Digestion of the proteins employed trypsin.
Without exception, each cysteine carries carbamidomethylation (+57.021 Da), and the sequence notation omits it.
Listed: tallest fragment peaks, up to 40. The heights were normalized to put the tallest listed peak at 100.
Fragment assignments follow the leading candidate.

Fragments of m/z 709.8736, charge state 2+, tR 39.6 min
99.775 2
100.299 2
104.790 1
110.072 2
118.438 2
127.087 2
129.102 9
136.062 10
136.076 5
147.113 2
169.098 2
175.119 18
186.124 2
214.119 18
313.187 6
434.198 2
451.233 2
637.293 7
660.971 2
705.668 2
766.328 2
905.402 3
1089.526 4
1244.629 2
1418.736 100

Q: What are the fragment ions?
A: 1418.736 prec | 175.119 y1 | 214.119 b2 | 637.293 y5 | 313.187 b3 | 1089.526 y9-NH3 | 1244.629 b11 | 451.233 y3 | 186.124 a2 | 434.198 y3-NH3

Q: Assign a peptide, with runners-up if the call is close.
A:
1. VNVAIREGEFER 99%

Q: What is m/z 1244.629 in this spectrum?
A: Ion b11 is the peak at m/z 1244.629: the first 11 residues (VNVAIREGEFE), charge 1+.